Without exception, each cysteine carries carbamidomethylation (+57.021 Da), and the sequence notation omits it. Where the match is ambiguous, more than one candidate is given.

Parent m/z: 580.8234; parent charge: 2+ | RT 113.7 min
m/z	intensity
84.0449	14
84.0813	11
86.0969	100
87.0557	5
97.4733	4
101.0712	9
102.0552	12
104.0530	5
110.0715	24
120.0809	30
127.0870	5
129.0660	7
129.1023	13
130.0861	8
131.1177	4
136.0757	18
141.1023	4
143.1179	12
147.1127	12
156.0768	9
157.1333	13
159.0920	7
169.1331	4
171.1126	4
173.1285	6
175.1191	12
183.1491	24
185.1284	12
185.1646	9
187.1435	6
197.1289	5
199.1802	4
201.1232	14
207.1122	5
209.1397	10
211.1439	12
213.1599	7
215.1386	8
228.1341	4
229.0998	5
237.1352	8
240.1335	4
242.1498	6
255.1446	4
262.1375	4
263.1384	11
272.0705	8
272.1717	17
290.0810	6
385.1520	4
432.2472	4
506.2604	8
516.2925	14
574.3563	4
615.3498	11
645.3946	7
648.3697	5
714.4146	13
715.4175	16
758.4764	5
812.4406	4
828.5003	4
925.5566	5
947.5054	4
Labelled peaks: 147.1127: y1, 574.3563: y5, 645.3946: y6, 758.4764: y7, 290.0810: b2, 129.1023: y1-H2O, 130.0861: y1-NH3, 272.0705: b2-H2O, 385.1520: b3-H2O, 102.0552: a1, 84.0449: immonium E-H2O, 84.0813: immonium K-NH3, 86.0969: immonium L/I, 87.0557: immonium N
Proposed peptide: ECILASLNIK (almost certain)
Formula: C50H89N13O16S; Mass error: +4.4 ppm; Bonds covered: 5 of 9; From protein: Calcium-activated potassium channel subunit alpha-1 (Kcnma1, Q08460)

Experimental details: Sample from Mus musculus. Recorded for this sample: genotype: wild type. Enzyme used for proteolysis: trypsin. Measured on Q Exactive Plus (HCD).